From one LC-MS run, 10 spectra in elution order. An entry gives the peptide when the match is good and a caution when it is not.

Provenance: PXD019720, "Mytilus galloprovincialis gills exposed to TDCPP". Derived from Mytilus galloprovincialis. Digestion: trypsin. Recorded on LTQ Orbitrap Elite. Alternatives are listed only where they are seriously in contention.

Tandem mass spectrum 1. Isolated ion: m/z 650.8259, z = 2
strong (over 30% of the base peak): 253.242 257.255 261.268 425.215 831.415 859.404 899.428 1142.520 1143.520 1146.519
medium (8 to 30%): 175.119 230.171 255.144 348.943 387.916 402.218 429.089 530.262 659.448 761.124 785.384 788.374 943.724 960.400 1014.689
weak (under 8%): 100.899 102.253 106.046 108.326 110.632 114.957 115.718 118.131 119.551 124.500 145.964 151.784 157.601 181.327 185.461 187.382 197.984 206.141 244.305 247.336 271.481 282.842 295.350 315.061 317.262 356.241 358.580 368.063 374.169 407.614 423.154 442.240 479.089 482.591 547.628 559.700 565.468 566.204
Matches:
- (tmt)-GDNGGTGAP(ox)GPR [weak]
Marked peaks: [(175.119, "y1 +R"), (442.240, "y4 +P(ox)GP"), (785.384, "y9"), (899.428, "y10 +N"), (402.218, "b2 +(tmt)-GD"), (788.374, "b7"), (859.404, "b8 +A"), (255.144, "y2-NH3"), (425.215, "y4-NH3"), (831.415, "a8"), (230.171, "whole tag")]

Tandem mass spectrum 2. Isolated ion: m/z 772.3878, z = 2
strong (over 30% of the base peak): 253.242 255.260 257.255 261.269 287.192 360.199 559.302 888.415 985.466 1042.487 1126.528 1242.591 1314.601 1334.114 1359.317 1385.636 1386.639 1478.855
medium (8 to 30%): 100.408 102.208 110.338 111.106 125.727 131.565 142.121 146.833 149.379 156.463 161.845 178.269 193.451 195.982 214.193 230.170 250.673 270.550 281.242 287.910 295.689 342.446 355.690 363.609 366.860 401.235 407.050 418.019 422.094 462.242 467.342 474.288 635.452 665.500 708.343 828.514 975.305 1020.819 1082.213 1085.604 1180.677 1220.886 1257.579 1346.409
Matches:
- (tmt)-GNTGPP(ox)GATGEAGGR [very weak]
Marked peaks: [(360.199, "y4"), (888.415, "y10"), (985.466, "y11 +P"), (1042.487, "y12 +G"), (1257.579, "y14 +NT"), (287.192, "b1 +(tmt)-G"), (401.235, "b2 +N"), (559.302, "b4 +TG"), (474.288, "a3"), (230.170, "whole tag")]

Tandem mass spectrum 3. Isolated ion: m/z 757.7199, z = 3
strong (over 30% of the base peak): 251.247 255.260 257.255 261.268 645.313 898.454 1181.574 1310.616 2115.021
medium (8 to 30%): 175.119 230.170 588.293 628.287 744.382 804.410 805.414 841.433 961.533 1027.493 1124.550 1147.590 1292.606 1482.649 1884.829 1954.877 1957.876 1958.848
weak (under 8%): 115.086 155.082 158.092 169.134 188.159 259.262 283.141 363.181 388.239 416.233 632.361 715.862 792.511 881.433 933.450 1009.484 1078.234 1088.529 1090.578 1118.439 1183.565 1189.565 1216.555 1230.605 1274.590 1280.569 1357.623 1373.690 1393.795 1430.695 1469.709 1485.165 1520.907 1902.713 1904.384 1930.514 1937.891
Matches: unidentified

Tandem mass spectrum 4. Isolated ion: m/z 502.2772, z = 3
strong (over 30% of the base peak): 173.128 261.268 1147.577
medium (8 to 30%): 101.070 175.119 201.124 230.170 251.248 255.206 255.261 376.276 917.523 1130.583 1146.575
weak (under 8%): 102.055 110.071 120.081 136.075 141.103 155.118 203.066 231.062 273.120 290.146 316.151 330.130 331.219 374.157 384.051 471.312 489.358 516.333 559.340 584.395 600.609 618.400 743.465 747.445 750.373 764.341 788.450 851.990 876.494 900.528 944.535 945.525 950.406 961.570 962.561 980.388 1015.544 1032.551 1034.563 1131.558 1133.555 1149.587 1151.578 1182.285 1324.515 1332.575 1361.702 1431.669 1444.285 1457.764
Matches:
- TVDDLSNK(tmt)IDR [moderate]
Marked peaks: [(175.119, "y1 +R"), (290.146, "y2 +D"), (961.570, "y6"), (201.124, "b2 +TV"), (316.151, "b3 +D"), (273.120, "y2-NH3"), (743.465, "y4-NH3"), (944.535, "y6-NH3"), (173.128, "a2"), (330.130, "int VDD"), (559.340, "int SNK(tmt)"), (230.170, "whole tag")]

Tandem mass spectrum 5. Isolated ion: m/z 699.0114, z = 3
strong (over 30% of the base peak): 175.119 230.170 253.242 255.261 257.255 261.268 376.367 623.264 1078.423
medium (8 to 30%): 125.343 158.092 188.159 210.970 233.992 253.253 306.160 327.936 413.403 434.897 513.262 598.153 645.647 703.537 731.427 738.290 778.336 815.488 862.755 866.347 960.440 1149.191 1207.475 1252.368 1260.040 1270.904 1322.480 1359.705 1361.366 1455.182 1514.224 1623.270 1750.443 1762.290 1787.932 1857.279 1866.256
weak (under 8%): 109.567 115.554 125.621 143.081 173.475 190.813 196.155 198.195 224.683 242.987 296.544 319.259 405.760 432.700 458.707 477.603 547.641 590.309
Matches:
- (tmt)-SVK(tmt)DEPDQN(deam)GMEMR [very strong]
Mods: a TMT 6/10/11-plex tag on the N-terminus, a TMT 6/10/11-plex tag on K3 and deamidation on N9
Chemical formula: C80[13C]8H145N21[15N]2O31S2
Calculated monoisotopic mass: 2094.0127 Da
Protein: Dual oxidase maturation factor 1 (MGAL_10B023686, A0A8B6CAD3)
Marked peaks: [(175.119, "y1 +R"), (306.160, "y2 +M"), (623.264, "y5 +GME"), (738.290, "y6 +N(deam)"), (866.347, "y7 +Q"), (1078.423, "y9 +PD"), (1207.475, "y10 +E"), (1322.480, "y11 +D"), (158.092, "y1-NH3"), (230.170, "whole tag")]

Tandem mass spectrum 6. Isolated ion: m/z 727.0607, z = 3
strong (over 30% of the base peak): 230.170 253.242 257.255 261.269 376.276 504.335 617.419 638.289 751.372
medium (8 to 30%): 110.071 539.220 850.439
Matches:
- HSEANVLVVENNQQLQK(tmt) [strong]
Mods: a TMT 6/10/11-plex tag on K17
Chemical formula: C90[13C]4H156N27[15N]O31
Calculated monoisotopic mass: 2178.1596 Da
Protein: long-chain-fatty-acid--CoA ligase (MGAL_10B048638, A0A8B6BSQ7)
Marked peaks: [(376.276, "y1 +K(tmt)"), (504.335, "y2 +Q"), (617.419, "y3 +L"), (539.220, "b5"), (638.289, "b6 +V"), (751.372, "b7 +L"), (850.439, "b8 +V"), (110.071, "Imm-H"), (230.170, "whole tag")]

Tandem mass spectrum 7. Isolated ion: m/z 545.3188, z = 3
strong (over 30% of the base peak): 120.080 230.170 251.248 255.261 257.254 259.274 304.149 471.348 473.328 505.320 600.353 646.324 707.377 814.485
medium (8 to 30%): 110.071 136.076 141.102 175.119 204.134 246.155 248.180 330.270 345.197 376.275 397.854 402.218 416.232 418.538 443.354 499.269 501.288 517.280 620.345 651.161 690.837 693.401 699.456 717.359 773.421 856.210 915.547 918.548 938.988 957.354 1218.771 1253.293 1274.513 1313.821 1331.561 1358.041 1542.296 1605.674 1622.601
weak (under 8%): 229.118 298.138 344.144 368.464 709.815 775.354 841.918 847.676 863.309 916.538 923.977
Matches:
- K(tmt)IIDDLSDEK(tmt) [very strong]
Mods: a TMT 6/10/11-plex tag on K1 and a TMT 6/10/11-plex tag on K10
Chemical formula: C66[13C]8H126N14[15N]2O24
Calculated monoisotopic mass: 1632.9340 Da
Protein: Uncharacterized protein (MGAL_10B077567, A0A8B6HIW0)
Marked peaks: [(376.275, "y1 +K(tmt)"), (505.320, "y2 +E"), (620.345, "y3 +D"), (707.377, "y4 +S"), (471.348, "b2 +K(tmt)I"), (699.456, "b4 +ID"), (814.485, "b5 +D"), (402.218, "y5-NH3++"), (330.270, "a1"), (443.354, "a2"), (344.144, "int IDD"), (230.170, "whole tag")]

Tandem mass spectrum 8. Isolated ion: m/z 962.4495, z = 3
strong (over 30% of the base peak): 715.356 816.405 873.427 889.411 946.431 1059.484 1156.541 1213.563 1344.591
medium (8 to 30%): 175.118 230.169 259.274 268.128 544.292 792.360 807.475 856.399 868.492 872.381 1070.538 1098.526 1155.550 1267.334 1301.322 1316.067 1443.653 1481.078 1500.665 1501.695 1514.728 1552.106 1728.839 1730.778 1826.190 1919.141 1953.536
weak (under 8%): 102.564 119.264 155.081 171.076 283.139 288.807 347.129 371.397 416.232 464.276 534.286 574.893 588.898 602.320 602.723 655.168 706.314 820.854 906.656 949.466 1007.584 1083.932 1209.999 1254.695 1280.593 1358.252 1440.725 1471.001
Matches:
- (tmt)-GEQGNTGPQGETGVMGPP(ox)GPP(ox)GFQGDR [moderate]
Marked peaks: [(175.118, "y1 +R"), (792.360, "y7"), (889.411, "y8 +P"), (946.431, "y9 +G"), (1059.484, "y10 +P(ox)"), (1156.541, "y11 +P"), (1213.563, "y12 +G"), (1344.591, "y13 +M"), (1443.653, "y14 +V"), (1500.665, "y15 +G"), (1730.778, "y17 +ET"), (416.232, "b2 +(tmt)-GE"), (544.292, "b3 +Q"), (715.356, "b5 +GN"), (816.405, "b6 +T"), (873.427, "b7 +G"), (1098.526, "b9 +PQ"), (1155.550, "b10 +G"), (872.381, "y8-NH3"), (856.399, "b7-NH3"), (1070.538, "a9"), (155.081, "int GP"), (171.076, "int P(ox)G"), (268.128, "int GPP(ox)"), (283.139, "int GPQ"), (230.169, "whole tag")]

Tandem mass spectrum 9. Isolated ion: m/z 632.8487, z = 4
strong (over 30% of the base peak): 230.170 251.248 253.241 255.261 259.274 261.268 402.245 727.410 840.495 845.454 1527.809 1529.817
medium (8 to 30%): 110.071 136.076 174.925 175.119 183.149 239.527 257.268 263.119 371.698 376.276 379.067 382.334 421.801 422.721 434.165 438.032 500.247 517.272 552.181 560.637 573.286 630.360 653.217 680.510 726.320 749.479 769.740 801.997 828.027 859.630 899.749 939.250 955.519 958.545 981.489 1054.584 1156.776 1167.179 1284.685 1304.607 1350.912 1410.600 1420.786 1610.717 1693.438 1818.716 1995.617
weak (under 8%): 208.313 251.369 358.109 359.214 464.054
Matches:
- (tmt)-EVRDN(deam)GDTK(tmt)VDLPIDQVR [strong]
Mods: a TMT 6/10/11-plex tag on the N-terminus, deamidation on N5 and a TMT 6/10/11-plex tag on K9
Chemical formula: C102[13C]8H184N28[15N]2O37
Calculated monoisotopic mass: 2527.3648 Da
Protein: Doublecortin domain-containing protein (MGAL_10B071008, A0A8B6FVQ9)
Marked peaks: [(175.119, "y1 +R"), (402.245, "y3 +QV"), (517.272, "y4 +D"), (630.360, "y5 +I"), (727.410, "y6 +P"), (840.495, "y7 +L"), (955.519, "y8 +D"), (1054.584, "y9 +V"), (359.214, "b1 +(tmt)-E"), (422.721, "b5++"), (500.247, "y4-NH3"), (230.170, "whole tag")]

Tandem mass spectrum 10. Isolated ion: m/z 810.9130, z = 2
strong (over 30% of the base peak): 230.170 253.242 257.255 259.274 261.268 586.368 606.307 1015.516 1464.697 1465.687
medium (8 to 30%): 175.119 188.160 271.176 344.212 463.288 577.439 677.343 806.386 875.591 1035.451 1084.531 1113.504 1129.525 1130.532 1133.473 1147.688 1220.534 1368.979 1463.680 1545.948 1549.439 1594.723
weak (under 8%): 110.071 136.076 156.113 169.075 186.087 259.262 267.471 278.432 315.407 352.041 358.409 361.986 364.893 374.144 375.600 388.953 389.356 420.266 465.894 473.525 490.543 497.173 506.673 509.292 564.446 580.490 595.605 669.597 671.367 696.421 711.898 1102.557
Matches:
- (tmt)-NFN(deam)AENDANILR [very strong]
Mods: a TMT 6/10/11-plex tag on the N-terminus and deamidation on N3
Chemical formula: C66[13C]4H110N19[15N]O24
Calculated monoisotopic mass: 1619.8106 Da
Protein: Annexin (MGAL_10B077544, A0A8B6CAA6)
Marked peaks: [(175.119, "y1 +R"), (586.368, "y5"), (1015.516, "y9"), (1130.532, "y10 +N(deam)"), (344.212, "b1 +(tmt)-N"), (606.307, "b3 +FN(deam)"), (677.343, "b4 +A"), (806.386, "b5 +E"), (1035.451, "b7 +ND"), (1220.534, "b9 +AN"), (271.176, "y2-NH3"), (1113.504, "y10-NH3"), (463.288, "a2"), (230.170, "whole tag")]